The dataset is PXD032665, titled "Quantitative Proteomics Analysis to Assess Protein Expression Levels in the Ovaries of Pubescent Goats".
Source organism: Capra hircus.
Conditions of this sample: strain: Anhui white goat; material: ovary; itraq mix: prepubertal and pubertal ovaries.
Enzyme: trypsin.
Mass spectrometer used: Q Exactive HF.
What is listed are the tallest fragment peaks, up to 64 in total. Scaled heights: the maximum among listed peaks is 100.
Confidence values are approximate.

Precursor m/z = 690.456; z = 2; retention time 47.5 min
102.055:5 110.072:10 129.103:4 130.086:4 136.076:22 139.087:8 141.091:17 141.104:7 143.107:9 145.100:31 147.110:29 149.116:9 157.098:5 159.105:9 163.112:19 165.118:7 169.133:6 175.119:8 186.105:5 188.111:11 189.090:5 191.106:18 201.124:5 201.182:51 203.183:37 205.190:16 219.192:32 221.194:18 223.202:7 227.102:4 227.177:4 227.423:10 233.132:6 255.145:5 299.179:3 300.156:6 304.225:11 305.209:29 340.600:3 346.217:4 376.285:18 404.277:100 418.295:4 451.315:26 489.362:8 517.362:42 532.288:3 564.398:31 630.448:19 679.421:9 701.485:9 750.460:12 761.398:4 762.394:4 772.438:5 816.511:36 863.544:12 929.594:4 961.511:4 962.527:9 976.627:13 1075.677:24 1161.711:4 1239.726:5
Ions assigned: {"y1 +K[+304.2054]": 451.315, "y2 +L": 564.398, "y3 +D": 679.421, "y4 +A": 750.460, "y5 +L": 863.544, "y6 +L": 976.627, "b1 +[+304.2054]-V": 404.277, "b2 +L": 517.362, "b3 +L": 630.448, "b4 +A": 701.485, "b5 +D": 816.511, "b6 +L": 929.594, "a1": 376.285, "a2": 489.362, "int LAD": 300.156, "tag ion": 305.209}
Candidate: [+304.2054]-VLLADLK[+304.2054] (moderate); else [+304.2054]-VILADLK[+304.2054] (very weak)
These differ only by I and L, which have the same mass.
Measured neutral mass: 1378.897 Da